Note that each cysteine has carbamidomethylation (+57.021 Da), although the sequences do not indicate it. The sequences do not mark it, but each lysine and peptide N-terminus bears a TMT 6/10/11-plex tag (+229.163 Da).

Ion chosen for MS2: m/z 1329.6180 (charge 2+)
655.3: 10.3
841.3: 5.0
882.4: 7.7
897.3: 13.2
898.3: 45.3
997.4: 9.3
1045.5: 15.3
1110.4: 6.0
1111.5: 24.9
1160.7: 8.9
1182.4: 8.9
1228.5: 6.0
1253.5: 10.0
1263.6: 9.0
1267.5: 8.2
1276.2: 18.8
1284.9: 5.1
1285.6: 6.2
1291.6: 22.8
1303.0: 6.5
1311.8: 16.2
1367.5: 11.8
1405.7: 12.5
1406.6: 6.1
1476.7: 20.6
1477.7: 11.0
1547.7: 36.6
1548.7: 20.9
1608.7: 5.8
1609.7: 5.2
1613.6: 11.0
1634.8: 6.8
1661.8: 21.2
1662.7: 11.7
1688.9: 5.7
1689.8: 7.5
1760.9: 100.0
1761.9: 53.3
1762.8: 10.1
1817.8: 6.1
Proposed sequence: VYINYYDMNAANVGWN[+0.9840]N[+0.9840]STFA
Certainty: 90%
Runners-up: none
Mods: deamidation on N16 and deamidation on N17
Calculated monoisotopic mass: 2657.1947 Da
Intensity explained: 80%
Protein: Macrophage migration inhibitory factor (MIF, P14174)
Residues: 95-115
Species: Homo sapiens
Precursor neutral mass: 2657.221 Da
Marked peaks: 655.3 is y6+ | 841.3 is y7+ | 882.4 is b5+ | 898.3 is y8+ | 997.4 is y9+ | 1045.5 is b6+ | 1111.5 is y10+ | 1160.7 is b7+ | 1182.4 is y11+ | 1253.5 is y12+ | 1263.6 is a8+ | 1291.6 is b8+ | 1367.5 is y13+ | 1405.7 is b9+ | 1406.6 is b9+ isotope | 1476.7 is b10+ | 1477.7 is b10+ isotope | 1547.7 is b11+ | 1548.7 is b11+ isotope | 1613.6 is y15+ | 1661.8 is b12+ | 1662.7 is b12+ isotope | 1760.9 is b13+ | 1761.9 is b13+ isotope | 1817.8 is b14+

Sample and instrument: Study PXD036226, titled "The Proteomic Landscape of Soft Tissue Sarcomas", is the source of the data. The sample originates from Homo sapiens. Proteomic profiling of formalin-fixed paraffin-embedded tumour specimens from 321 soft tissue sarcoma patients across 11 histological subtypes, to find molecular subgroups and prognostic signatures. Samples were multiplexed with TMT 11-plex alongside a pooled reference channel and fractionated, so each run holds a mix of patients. Conditions of this sample: material: formalin-fixed paraffin-embedded tumour tissue; clinical group: soft tissue sarcoma; mixed: 10 sarcoma patient samples plus pooled reference; fraction: high-pH fraction 05. Digestion: trypsin. How were the spectra acquired? On Orbitrap Fusion Lumos, using CID. Fragment m/z values are accurate only to about 0.5.